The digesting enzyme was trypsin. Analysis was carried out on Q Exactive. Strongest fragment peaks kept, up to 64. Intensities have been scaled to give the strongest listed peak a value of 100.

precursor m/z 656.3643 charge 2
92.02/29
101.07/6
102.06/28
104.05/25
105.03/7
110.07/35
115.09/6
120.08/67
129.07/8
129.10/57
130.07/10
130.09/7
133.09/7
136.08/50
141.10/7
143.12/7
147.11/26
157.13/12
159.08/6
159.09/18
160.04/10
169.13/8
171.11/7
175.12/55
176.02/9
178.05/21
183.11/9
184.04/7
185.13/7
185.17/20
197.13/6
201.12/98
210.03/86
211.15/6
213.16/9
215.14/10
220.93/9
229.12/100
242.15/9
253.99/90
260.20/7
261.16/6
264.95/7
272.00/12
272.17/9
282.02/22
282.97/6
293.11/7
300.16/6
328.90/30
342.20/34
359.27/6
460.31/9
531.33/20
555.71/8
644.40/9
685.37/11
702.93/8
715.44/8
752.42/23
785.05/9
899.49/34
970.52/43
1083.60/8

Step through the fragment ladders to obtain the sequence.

The 2+ precursor at m/z 656.3643 corresponds to a neutral mass of 1310.714 Da.

In the y series, reading runs from the C-terminus and begins at water plus a proton (19.018):
y1 147.11: +128.09 = K
y2 260.20: +113.09 = L/I
y3 359.27: +99.07 = V
y4 460.31: +101.04 = T
y6 752.42: +292.11 = a mass that would fit E + Y
y7 899.49: +147.07 = F
y8 970.52: +71.03 = A
y9 1083.60: +113.08 = L/I
Spacing between the final y ion and MH+: 228.12 = a mass that would fit D + L/I, or E + V

Stepping through the b ions from the N-terminus, beginning from a proton (1.007):
b2 229.12: +228.11 = a mass that would fit D + L/I, or E + V, or M + P
b3 342.20: +113.08 = L/I

Result: <228.11>LAF<292.11>TVLK, incomplete where a mass is shown. Leu and Ile weigh the same, so both are written L.

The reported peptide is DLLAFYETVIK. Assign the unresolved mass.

228.11: DL, 228.111 by calculation
292.11: YE, 292.106 by calculation
Peptide mass: 1310.712 Da (calculated).

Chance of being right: 0.99
Marked peaks: {"Imm-E": 102.06, "Imm-F": 120.08, "y1-H2O": 129.10, "y1-NH3": 130.09, "Imm-Y": 136.08, "y1": 147.11, "a2": 201.12, "b2": 229.12, "y2": 260.20, "b3": 342.20, "y3": 359.27, "y4": 460.31, "y6": 752.42, "y7": 899.49, "y8": 970.52, "y9": 1083.60}